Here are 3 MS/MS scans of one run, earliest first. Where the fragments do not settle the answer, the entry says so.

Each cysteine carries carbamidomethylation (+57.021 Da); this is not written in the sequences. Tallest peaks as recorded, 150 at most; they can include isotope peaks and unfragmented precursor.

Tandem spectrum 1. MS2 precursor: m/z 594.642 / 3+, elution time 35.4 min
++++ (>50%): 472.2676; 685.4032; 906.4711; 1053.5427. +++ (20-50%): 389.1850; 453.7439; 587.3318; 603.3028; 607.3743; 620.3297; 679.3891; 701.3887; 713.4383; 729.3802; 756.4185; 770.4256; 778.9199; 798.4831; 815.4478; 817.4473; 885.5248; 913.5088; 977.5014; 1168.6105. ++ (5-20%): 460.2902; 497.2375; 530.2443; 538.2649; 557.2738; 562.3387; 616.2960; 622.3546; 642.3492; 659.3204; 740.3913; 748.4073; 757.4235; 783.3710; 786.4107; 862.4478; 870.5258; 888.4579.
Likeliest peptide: SKVEDGIFGTS[Dehydrated]GGIGFTK (doubtful)
Fragment assignments: y6 622.3546 | y7 +G 679.3891 | y8 +S[Dehydrated] 748.4073 | y10 +GT 906.4711 | y10++ 453.7439 | y11 +F 1053.5427 | b6 616.2960 | b7 +I 729.3802 | y10-H2O 888.4579 | a7 701.3887

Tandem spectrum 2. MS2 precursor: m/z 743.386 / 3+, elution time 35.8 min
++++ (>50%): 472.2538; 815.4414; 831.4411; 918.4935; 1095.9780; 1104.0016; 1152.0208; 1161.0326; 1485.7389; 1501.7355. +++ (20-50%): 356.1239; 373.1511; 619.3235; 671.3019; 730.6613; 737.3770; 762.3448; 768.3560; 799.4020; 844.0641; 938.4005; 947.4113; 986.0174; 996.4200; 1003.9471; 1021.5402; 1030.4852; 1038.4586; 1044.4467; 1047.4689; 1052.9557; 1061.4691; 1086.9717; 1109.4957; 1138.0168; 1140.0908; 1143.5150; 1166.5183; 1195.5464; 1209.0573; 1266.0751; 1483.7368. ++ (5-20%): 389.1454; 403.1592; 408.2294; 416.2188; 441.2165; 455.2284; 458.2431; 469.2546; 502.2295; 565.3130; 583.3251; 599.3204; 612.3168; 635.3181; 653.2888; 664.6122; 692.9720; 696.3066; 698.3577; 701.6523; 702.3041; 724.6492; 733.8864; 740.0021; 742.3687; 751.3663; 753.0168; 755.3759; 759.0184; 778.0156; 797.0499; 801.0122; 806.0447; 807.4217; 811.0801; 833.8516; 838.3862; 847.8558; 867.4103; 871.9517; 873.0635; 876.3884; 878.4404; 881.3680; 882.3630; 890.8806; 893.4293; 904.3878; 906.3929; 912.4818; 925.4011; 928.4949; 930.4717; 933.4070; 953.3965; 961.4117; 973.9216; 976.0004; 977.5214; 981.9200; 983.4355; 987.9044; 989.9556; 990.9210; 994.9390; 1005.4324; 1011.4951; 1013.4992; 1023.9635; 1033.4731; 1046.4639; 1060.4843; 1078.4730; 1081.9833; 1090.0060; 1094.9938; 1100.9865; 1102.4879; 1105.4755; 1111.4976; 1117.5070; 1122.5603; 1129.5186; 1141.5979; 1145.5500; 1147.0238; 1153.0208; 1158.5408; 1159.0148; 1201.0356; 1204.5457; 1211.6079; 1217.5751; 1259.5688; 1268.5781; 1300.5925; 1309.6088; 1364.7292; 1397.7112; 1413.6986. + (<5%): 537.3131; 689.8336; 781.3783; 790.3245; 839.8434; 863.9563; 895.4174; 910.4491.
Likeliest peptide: WADIIKP[Oxidation]GSVNTDPVFPNNK (leaning)
Fragment assignments: y4 472.2538 | y5 +F 619.3235 | y7 +PV 815.4414 | y7++ 408.2294 | y8 +D 930.4717 | y10 +NT 1145.5500 | y14 1501.7355 | y14++ 751.3663 | y16++ +IK 871.9517 | y17++ +I 928.4949 | y18++ +D 986.0174 | y19++ +A 1021.5402 | b3 +WAD 373.1511 | b5 +II 599.3204 | b13 1413.6986 | y4-NH3 455.2284 | y9-H2O 1013.4992 | y14-H2O 1483.7368 | y18-NH3++ 977.5214 | b13-H2O++ 698.3577 | b18-NH3++ 976.0004 | parent-H2O+++ 737.3770

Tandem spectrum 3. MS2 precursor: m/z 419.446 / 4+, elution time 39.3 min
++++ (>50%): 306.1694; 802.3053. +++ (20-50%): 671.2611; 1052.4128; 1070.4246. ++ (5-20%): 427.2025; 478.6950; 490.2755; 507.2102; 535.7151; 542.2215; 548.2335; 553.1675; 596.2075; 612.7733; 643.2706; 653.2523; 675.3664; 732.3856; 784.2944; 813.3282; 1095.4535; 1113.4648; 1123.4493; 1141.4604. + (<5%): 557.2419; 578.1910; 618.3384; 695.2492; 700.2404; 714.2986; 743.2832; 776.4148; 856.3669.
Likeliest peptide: EQIFEMPTGGAAIMR + an aluminium ion in place of three protons (+23.958 Da) (site open) (fairly confident)
Fragment assignments: y4 490.2755 | y6 +GA 618.3384 | y7 +G 675.3664 | y8 +T 776.4148 | b4 542.2215 | b5 +E 671.2611 | b6 +M 802.3053 | b5-H2O 653.2523 | b6-H2O 784.2944 | a5 643.2706

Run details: The sample analysed here came from Arabidopsis thaliana. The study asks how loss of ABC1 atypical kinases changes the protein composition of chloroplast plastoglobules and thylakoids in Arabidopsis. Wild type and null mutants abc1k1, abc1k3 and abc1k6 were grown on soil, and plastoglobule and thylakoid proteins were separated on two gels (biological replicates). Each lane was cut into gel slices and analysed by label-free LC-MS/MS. Recorded for this sample: strain: Col-0; time: 2.5 weeks growth; medium: soil, 16 hour photoperiod. Protease: trypsin. Acquisition was done on Q Exactive.